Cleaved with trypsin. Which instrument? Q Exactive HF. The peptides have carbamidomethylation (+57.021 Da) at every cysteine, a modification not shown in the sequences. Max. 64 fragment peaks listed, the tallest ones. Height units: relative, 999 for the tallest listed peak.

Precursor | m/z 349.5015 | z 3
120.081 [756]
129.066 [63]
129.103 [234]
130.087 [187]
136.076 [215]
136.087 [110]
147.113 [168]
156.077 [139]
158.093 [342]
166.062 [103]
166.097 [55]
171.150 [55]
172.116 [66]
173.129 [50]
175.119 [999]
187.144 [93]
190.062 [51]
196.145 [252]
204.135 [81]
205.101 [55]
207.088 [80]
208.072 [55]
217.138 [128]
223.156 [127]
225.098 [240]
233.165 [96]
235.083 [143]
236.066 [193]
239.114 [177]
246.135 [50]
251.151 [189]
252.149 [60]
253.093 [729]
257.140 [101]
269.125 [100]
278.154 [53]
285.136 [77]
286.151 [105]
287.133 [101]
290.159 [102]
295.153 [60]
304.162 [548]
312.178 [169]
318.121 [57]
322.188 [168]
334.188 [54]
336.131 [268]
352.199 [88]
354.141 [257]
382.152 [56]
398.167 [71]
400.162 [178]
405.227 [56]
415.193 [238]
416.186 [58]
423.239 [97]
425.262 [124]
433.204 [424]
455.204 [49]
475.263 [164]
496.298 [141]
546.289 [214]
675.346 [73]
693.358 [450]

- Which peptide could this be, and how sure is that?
  TDHFIEER
Assignment confidence: near certain, 99%

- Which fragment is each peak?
  175.119 y1+ | 120.081 imm(F) | 253.093 internal-DH | 304.162 y2+ | 693.358 y5+ | 433.204 y3+ | 158.093 y1-NH3+ | 336.131 b3-H2O+ | 354.141 b3+ | 225.098 internal-DH-CO | 415.193 y3-H2O+ | 546.289 y4+ | 400.162 internal-DHF | 286.151 y2-H2O+ | 287.133 y2-NH3+ | 257.140 internal-HF-CO | 285.136 internal-HF | 675.346 y5-H2O+

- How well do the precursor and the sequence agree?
  The calculated m/z equals 349.5016; accordingly, the error equals -0.2 ppm.

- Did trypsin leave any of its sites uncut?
  No missed cleavages.

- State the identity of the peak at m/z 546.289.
  Ion: y4+. m/z: 546.289. Corresponds to the last 4 residues (IEER), charge 1+.